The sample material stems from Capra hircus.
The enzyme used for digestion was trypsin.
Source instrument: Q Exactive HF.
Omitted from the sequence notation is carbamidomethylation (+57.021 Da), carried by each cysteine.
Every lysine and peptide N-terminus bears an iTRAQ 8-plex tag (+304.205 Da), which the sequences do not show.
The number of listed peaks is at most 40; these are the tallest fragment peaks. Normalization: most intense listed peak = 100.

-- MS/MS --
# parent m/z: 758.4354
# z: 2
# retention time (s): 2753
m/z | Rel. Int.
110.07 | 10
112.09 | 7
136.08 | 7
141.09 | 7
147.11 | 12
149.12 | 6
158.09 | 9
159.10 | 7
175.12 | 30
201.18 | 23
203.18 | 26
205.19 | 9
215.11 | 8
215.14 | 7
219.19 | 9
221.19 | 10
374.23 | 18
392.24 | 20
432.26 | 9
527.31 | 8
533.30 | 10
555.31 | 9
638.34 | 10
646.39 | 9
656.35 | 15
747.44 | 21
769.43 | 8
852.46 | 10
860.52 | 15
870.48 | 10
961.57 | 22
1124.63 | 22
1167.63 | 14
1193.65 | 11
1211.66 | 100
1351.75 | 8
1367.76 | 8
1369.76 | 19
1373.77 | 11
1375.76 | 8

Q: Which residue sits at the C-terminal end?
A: R, that is, arginine.

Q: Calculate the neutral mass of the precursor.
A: 1514.856 Da = 2 × (m/z − 1.00728).

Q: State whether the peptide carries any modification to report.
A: Modifications to report: none.

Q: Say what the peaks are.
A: {"y1": 175.12, "y10": 1124.63, "y9": 961.57, "y7": 747.44, "b1": 392.24, "b3": 656.35, "y8": 860.52, "b5": 870.48, "y5": 533.30, "b3-H2O": 638.34, "b5-H2O": 852.46, "b2": 555.31, "y4": 432.26, "y6": 646.39, "y1-NH3": 158.09, "y2-NH3": 215.11, "a2": 527.31, "b4": 769.43, "imm. R-NH3": 112.09, "int TI": 215.14, "imm. Y": 136.08}

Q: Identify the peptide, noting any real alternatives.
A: SYTITLTSLGR
How sure: 99%